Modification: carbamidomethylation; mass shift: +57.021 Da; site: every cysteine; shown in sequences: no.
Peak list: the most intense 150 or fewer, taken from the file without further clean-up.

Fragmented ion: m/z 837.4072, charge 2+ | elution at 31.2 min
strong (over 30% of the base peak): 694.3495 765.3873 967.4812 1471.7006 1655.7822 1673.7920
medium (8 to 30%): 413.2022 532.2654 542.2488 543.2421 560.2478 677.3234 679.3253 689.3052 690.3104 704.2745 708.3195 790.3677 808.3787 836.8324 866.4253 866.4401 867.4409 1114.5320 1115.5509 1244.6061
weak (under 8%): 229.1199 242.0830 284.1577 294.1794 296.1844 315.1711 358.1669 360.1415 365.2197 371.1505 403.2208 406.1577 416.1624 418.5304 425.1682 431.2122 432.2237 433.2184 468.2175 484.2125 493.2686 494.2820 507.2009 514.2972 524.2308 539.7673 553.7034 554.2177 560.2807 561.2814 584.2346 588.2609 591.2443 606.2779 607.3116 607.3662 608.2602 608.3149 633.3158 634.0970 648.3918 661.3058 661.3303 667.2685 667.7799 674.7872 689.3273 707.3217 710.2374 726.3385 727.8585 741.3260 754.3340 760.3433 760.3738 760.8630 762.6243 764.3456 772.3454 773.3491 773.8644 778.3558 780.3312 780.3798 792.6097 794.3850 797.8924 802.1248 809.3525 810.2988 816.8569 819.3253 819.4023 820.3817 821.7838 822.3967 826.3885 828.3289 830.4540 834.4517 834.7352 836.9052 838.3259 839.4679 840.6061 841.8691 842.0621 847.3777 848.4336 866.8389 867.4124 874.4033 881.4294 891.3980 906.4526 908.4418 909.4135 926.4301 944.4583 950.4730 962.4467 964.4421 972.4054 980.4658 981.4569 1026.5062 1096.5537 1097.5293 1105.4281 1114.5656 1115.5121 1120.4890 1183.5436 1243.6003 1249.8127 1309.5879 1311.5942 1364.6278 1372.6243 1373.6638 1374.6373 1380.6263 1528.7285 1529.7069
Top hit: TTVEQ(deam)FTTASNQAFK (high)
Mods: deamidation on Q5; Elemental formula: C73H112N18O27; Explained intensity: 55%; Bond coverage: 12 of 14; Source protein: PHB granule-associated protein, phasin2 (CCNA_02242, A0A0H3CBK2); Species: Caulobacter vibrioides
Peaks accounted for: 1673.7920 = parent | 967.4812 = y9 | 694.3495 = y6 | 1471.7006 = y13 | 765.3873 = y7 | 866.4401 = y8 | 560.2478 = b5 | 867.4409 = y8 isotope | 413.2022 = b4-H2O | 679.3253 = a6 | 689.3052 = b6-H2O | 542.2488 = b5-H2O | 677.3234 = y6-NH3 | 690.3104 = b6-H2O isotope | 808.3787 = b7 | 1114.5320 = y10 | 790.3677 = b7-H2O | 1244.6061 = y11 isotope | 431.2122 = b4 | 909.4135 = b8 | 1243.6003 = y11 | 778.3558 = y14-NH3++ | 707.3217 = b6 | 493.2686 = y4 | 294.1794 = y2 | 365.2197 = y3 | 607.3116 = y5 | 403.2208 = a4 | 1372.6243 = y12 | 780.3798 = a7 | 1096.5537 = y10-H2O | 1380.6263 = b13 | 1309.5879 = b12 | 962.4467 = b9-H2O | 891.3980 = b8-H2O | 848.4336 = y8-H2O | 284.1577 = b3-H2O | 950.4730 = y9-NH3 | 980.4658 = b9 | 1097.5293 = y10-NH3 | 406.1577 = int(EQ(deam)F)

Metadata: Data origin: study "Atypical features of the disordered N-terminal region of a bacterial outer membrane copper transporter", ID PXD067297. Material from Caulobacter vibrioides NA1000 was analysed. Sample conditions: strain: NA1000; medium: PYE. The proteins had been digested by trypsin. The experiment used timsTOF Pro as its mass spectrometer.